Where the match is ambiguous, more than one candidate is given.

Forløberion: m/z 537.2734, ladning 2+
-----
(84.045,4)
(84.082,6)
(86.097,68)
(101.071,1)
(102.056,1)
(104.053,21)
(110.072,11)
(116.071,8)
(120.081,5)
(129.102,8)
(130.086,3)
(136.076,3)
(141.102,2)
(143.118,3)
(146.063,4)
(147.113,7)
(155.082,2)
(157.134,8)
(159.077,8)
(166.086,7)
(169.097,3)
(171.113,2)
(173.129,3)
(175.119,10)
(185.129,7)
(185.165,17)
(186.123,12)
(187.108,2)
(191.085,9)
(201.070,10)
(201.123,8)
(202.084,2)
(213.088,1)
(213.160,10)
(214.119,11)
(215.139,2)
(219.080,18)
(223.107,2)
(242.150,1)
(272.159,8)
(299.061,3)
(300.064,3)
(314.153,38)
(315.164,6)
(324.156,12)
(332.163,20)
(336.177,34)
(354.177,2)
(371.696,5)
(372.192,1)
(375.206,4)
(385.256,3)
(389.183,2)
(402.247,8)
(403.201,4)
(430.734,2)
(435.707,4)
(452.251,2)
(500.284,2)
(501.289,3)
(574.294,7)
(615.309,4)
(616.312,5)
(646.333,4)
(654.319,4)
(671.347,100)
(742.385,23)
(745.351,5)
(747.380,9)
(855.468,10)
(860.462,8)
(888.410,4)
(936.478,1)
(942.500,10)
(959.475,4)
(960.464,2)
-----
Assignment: MSLAPGDQVR, 0.99
Modifications: none
Monoisotopic mass: 1072.5335 Da
Bond coverage: 7 of 9
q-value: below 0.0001
Neutral mass: 1072.532 Da
Order not shown by the fragments: G6-D7, Q8-V9
Peak assignments: 84.045: imm Q-NH3, 86.097: imm L/I, 101.071: imm Q, 104.053: imm M, 141.102: int(AP-CO), 155.082: int(PG), 157.134: int(LA-CO), 169.097: int(AP), 173.129: int(SL-CO), 175.119: y1, 185.129: int(LA), 191.085: a2, 201.070: b2-H2O, 201.123: int(SL), 219.080: b2, 272.159: int(SLA), 314.153: b3-H2O, 332.163: b3, 336.177: y6++, 371.696: y7++, 375.206: a4, 402.247: y3, 403.201: b4, 574.294: y5, 654.319: y6-NH3, 671.347: y6, 742.385: y7, 855.468: y8, 942.500: y9

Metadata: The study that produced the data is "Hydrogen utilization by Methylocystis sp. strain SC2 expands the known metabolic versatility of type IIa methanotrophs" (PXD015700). The sample derives from Methylocystis hydrogenophila. Recorded for this sample: strain: SC2; material: cells. Digestion was done with trypsin. Instrument used: Q Exactive.